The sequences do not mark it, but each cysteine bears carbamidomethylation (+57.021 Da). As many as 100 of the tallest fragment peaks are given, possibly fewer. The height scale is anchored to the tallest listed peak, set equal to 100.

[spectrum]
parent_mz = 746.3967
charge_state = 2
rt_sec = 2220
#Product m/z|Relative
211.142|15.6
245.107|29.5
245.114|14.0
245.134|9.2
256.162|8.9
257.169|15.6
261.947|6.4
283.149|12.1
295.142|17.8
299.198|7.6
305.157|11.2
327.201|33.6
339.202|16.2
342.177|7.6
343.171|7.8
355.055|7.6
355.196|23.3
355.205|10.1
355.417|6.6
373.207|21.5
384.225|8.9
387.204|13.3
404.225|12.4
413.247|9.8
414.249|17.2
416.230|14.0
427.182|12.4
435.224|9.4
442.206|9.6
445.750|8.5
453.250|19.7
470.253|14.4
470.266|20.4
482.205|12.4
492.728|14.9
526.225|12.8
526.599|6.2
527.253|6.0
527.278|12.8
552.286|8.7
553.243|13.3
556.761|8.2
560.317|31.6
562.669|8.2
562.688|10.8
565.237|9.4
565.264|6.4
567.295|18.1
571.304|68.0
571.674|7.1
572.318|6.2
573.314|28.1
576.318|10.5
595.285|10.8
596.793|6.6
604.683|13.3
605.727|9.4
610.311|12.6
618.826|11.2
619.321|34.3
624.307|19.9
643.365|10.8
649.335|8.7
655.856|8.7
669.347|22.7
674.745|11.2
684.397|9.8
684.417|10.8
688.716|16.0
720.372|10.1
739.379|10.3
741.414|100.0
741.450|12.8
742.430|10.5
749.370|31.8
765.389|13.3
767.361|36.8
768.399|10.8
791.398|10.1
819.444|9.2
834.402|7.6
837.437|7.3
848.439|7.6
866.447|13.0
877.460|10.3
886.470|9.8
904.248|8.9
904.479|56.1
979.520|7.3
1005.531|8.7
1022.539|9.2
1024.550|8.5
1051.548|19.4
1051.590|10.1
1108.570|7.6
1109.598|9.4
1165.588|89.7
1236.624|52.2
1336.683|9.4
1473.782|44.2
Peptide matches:
- GVVAGGFYGITPKPE	99%
PTMs: none; Formula: C70H106N16O20; Theoretical neutral mass: 1490.7769 Da; Mass error: +1.3 ppm; Explained intensity: 36%; Bond coverage: 11 of 14; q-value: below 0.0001; Source protein: Ferrichrome-iron receptor (CCNA_01856, A0A0H3C999); Location: 522-536; Taxon: Caulobacter vibrioides; Residues whose order the peaks leave open: G1-V3, P14-E15
Fragment annotation: 245.11 [y2+]; 373.21 [y3+]; 470.27 [y4+]; 571.30 [y5+]; 684.40 [y6+]; 741.41 [y7+]; 904.48 [y8+]; 1051.55 [y9+]; 1108.57 [y10+]; 1165.59 [y11+]; 1236.62 [y12+]; 618.83 [y12++]; 256.16 [b3+]; 327.20 [b4+]; 384.23 [b5+]; 1022.54 [b11+]; 355.20 [y3-H2O+]; 886.47 [y8-H2O+]; 610.31 [y12-NH3++]; 435.22 [int(YGIT)]

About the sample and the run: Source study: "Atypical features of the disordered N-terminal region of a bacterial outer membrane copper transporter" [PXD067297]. Organism of origin: Caulobacter vibrioides NA1000. Conditions of this sample: strain: NA1000; medium: PYE. Enzyme: trypsin. Instrument | timsTOF Pro.